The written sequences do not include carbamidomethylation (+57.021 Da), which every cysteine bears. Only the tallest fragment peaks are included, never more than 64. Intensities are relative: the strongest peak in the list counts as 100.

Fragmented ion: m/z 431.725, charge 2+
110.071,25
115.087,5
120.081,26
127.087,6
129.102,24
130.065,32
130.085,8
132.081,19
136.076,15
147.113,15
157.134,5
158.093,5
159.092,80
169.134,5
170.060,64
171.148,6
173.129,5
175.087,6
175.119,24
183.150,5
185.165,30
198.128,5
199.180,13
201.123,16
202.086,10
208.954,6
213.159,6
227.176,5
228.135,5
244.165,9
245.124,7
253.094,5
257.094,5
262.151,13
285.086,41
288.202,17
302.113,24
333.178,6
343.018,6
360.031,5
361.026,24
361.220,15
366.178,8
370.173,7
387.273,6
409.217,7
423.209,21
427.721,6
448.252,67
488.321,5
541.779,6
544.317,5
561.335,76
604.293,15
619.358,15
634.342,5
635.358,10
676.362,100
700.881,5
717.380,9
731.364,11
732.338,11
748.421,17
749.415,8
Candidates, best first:
1. WDISVSR [secure]
Formula: C38H59N11O12
Theoretical neutral mass: 861.4345 Da
Matched intensity: 42%
Bonds covered: 6 of 6
Observed mass: 861.435 Da
Order taken from the database: none
Matched peaks: 158.09 = y1-NH3, 159.09 = imm(W), 173.13 = internal-IS-CO, 175.12 = y1, 201.12 = internal-IS, 245.12 = y2-NH3, 262.15 = y2, 302.11 = b2, 361.22 = y3, 423.21 = precursor-NH3++, 448.25 = y4, 561.34 = y5, 676.36 = y6

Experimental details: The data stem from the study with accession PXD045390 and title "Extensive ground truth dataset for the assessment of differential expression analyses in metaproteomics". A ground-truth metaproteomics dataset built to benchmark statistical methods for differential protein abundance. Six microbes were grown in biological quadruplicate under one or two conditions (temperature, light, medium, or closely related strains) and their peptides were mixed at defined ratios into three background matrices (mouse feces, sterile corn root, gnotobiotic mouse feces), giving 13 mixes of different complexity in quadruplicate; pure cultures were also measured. The proteins had been digested by trypsin. Mass spectrometer Orbitrap Exploris 480, fragmentation HCD.